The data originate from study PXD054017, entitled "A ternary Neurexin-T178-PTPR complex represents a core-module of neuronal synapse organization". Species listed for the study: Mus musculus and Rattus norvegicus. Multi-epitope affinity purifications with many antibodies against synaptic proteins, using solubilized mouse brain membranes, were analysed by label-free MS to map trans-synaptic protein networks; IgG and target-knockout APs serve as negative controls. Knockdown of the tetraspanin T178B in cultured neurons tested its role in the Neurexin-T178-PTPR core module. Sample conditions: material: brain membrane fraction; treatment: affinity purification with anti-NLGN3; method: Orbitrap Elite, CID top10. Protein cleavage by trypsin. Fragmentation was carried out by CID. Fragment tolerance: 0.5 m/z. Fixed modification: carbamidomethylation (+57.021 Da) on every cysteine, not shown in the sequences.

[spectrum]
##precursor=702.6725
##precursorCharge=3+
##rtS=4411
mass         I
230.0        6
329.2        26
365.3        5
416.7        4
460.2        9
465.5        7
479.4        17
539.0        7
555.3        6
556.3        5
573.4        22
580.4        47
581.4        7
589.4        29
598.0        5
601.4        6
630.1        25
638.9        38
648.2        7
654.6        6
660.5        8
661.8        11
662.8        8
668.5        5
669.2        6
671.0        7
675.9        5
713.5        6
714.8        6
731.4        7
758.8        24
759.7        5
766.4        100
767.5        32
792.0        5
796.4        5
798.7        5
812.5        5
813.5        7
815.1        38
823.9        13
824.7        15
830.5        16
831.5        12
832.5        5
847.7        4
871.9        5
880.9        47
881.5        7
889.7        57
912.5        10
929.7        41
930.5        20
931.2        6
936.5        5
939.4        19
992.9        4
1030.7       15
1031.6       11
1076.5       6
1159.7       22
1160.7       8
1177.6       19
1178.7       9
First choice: NDVMLSAVVM(ox)TYWTNFAK (99%)
Chemical formula: C95H144N22O28S2
Calculated mass: 2104.9962 Da
Precursor error: -0.2 ppm
Matched intensity: 66%
Measured neutral mass: 2104.996 Da
Order not shown by the fragments: N1-D2, V9-M10, T11-Y12, F16-K18
Fragment matches:
365.3 → y(3)
479.4 → y(4)
580.4 → y(5)
766.4 → y(6)
1030.7 → y(8)
638.9 → y(10)(2+)
823.9 → y(14)(2+)
889.7 → y(15)(2+)
939.4 → y(16)(2+)
230.0 → b(2)
329.2 → b(3)
460.2 → b(4)
573.4 → b(5)
660.5 → b(6)
731.4 → b(7)
830.5 → b(8)
1076.5 → b(10)
539.0 → b(10)(2+)
671.0 → b(12)(2+)
630.1 → y(10)-18(2+)
555.3 → b(5)-18
713.5 → b(7)-18
812.5 → b(8)-18
813.5 → b(8)-17
1159.7 → b(11)-18
661.8 → b(12)-18(2+)
589.4 → y(9)(2+) or b(11)(2+)
912.5 → y(7)-17 or b(9)-17
929.7 → y(7) or b(9)
1177.6 → y(9) or b(11)
581.4 → y(5) M+1
1031.6 → y(8) M+1
1160.7 → b(11)-18 M+1